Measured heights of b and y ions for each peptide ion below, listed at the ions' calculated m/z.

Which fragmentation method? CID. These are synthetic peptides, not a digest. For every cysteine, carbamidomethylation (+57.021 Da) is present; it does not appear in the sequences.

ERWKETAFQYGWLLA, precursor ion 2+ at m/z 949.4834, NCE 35
286.151 19 b2
316.223 8 y3
451.230 2 b7^2+
472.230 36 b3
502.302 14 y4
524.764 2 b8^2+
559.324 13 y5
588.793 34 b9^2+
600.325 85 b4
670.325 41 b10^2+
698.836 21 b11^2+
713.872 31 y12^2+
722.387 68 y6
729.368 122 b5
791.875 265 b12^2+
830.416 156 b6
848.418 823 b13^2+
850.446 86 y7
884.962 147 y14^2+
901.453 207 b7
904.960 999 b14^2+

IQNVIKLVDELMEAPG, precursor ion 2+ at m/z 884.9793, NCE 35
356.193 39 b3
373.172 27 y4
455.261 105 b4
504.212 42 y5
512.313 71 b9^2+
568.345 121 b5
601.310 69 y11^2+
617.296 71 y6
696.440 347 b6
698.897 97 b12^2+
707.387 112 y13^2+
746.339 51 y7
763.418 241 b13^2+
764.408 157 y14^2+
798.937 678 b14^2+
809.524 999 b7
828.437 656 y15^2+
847.463 783 b15^2+
861.366 124 y8
908.593 53 b8
960.434 152 y9
1023.620 42 b9
1073.518 45 y10
1152.662 62 b10
1201.613 40 y11
1265.746 127 b11
1314.697 16 y12
1396.787 48 b12
1413.766 27 y13
1525.829 180 b13
1527.809 93 y14
1596.867 326 b14

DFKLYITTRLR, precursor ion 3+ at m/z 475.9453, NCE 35
144.605 3 y2^2+
175.119 56 y1
222.656 1 y3^2+
252.644 2 b4^2+
263.103 41 b2
323.703 13 y5^2+
334.176 1 b5^2+
380.245 31 y6^2+
390.718 7 b6^2+
391.198 19 b3
441.242 71 b7^2+
444.304 9 y3
491.766 2 b8^2+
504.282 78 b4
518.319 33 y8^2+
545.352 9 y4
569.816 21 b9^2+
582.367 999 y9^2+
626.358 18 b10^2+
646.399 17 y5
655.901 51 y10^2+
667.345 22 b5
759.484 6 y6
780.429 8 b6
881.477 1 b7
922.547 2 y7
982.524 1 b8
1035.631 1 y8
1138.625 1 b9

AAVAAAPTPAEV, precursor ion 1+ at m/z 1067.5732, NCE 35
313.187 6 b4
318.166 4 y3
384.224 31 b5
415.219 245 y4
455.261 163 b6
516.266 25 y5
552.314 10 b7
613.319 999 y6
653.362 261 b8
684.356 377 y7
750.414 22 b9
755.393 115 y8
821.452 208 b10
826.430 80 y9
925.499 30 y10
950.494 334 b11
996.536 30 y11

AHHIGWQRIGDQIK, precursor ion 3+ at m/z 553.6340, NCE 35
173.585 1 b3^2+
209.103 137 b2
230.127 1 b4^2+
252.145 3 y4^2+
260.197 5 y2
280.656 1 y5^2+
337.198 2 y6^2+
346.162 37 b3
351.677 2 b6^2+
388.255 39 y3
415.248 7 y7^2+
415.706 7 b7^2+
459.246 27 b4
479.277 10 y8^2+
493.757 12 b8^2+
503.282 7 y4
516.268 16 b5
560.304 8 y5
572.317 15 y9^2+
578.810 2 b10^2+
600.828 155 y10^2+
636.323 78 b11^2+
657.370 226 y11^2+
673.388 14 y6
700.353 64 b12^2+
702.347 8 b6
725.899 999 y12^2+
756.895 51 b13^2+
794.429 4 y13^2+
829.489 3 y7
830.406 5 b7
957.548 2 y8
986.507 1 b8
1143.627 1 y9
1200.648 11 y10
1271.639 1 b11
1313.732 1 y11

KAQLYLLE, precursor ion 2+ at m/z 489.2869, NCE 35
148.060 186 y1
200.139 12 b2
221.145 1 b4^2+
261.145 337 y2
302.676 2 b5^2+
328.198 68 b3
359.218 42 b6^2+
374.229 237 y3
415.760 300 b7^2+
441.282 206 b4
537.292 179 y4
604.345 413 b5
650.376 90 y5
717.429 710 b6
778.435 19 y6
830.513 999 b7
849.472 4 y7

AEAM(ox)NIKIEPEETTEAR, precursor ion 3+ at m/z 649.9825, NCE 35
201.087 31 b2
238.627 4 y4^2+
246.156 56 y2
272.124 21 b3
375.199 40 y3
418.193 10 y7^2+
419.159 27 b4
444.236 57 b8^2+
466.720 999 y8^2+
476.246 109 y4
508.758 255 b9^2+
531.241 26 y9^2+
533.202 11 b5
557.284 56 b10^2+
577.294 199 y5
587.783 29 y10^2+
621.805 65 b11^2+
646.286 1 b6
686.327 73 b12^2+
706.337 125 y6
708.372 34 y12^2+
736.851 32 b13^2+
765.394 94 y13^2+
774.381 51 b7
835.379 63 y7
838.912 126 y14^2+
874.430 422 y15^2+
887.414 89 b16^2+
887.466 89 b8
932.432 564 y8
938.951 31 y16^2+
1016.508 419 b9
1061.475 31 y9
1174.559 2 y10
1242.604 2 b11